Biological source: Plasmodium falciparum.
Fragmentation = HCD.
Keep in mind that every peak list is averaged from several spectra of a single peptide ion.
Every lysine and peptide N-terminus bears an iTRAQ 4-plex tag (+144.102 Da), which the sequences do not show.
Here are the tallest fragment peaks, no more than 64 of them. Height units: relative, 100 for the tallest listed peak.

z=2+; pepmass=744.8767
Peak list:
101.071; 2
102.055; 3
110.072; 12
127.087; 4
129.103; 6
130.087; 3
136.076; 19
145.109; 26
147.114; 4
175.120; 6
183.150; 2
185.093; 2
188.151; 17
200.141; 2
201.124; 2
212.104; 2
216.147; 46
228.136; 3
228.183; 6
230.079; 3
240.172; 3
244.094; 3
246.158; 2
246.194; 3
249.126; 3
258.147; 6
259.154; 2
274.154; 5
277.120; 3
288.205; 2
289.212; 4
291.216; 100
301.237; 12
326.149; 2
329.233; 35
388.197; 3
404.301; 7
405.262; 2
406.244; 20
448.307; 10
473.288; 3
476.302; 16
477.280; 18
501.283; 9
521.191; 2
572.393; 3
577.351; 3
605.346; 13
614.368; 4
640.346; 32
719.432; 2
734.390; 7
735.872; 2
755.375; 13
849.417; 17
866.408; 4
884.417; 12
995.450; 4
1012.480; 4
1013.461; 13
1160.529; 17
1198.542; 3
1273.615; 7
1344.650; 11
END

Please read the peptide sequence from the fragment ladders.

The precursor sits at m/z 744.8767 with charge 2+, so the neutral mass is 1487.739 Da.

Starting from water plus a proton (19.018), the y series reads from the C-terminus:
y1 291.216: +272.198 = K(+144.10)
y2 406.244: +115.028 = D
y3 477.280: +71.036 = A
y4 640.346: +163.066 = Y
y5 755.375: +115.029 = D
y6 884.417: +129.042 = E
y7 1013.461: +129.044 = E
y8 1160.529: +147.068 = F
y9 1273.615: +113.086 = L/I
From the last y ion to the intact peptide (MH+): 215.13 = A with the terminal +144.10

b series, read from the N-terminus, beginning at a proton (1.007):
b1 216.147: +215.140 = A with the terminal +144.10
b2 329.233: +113.086 = L/I
b3 476.302: +147.069 = F
b4 605.346: +129.044 = E
b5 734.390: +129.044 = E
b6 849.417: +115.027 = D
b7 1012.480: +163.063 = Y
b? 1198.542: +186.062 = a mass that would fit W, or A + D, or E + G
Spacing between the final b ion and MH+ minus water: 272.19 = K(+144.10)

Peptide: AIFEEDYADK | calculated mass: 1487.739 Da. The masses do not tell L from I, so that choice is not read from the ladders.

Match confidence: 0.99
Fragment annotation:
immonium E 102.055
immonium Y 136.076
cleaved tag 145.109
a1+ 188.151
b1+ 216.147
int. FE-CO 249.126
int. FE 277.120
y1+ 291.216
a2+ 301.237
b2+ 329.233
y2+ 406.244
a3+ 448.307
b3+ 476.302
y3+ 477.280
int. FEED 521.191
a4+ 577.351
b4+ 605.346
y4+ 640.346
b5+ 734.390
precursor-H2O++ 735.872
y5+ 755.375
b6+ 849.417
y6-H2O+ 866.408
y6+ 884.417
y7-H2O+ 995.450
b7+ 1012.480
y7+ 1013.461
y8+ 1160.529
b9+ 1198.542
y9+ 1273.615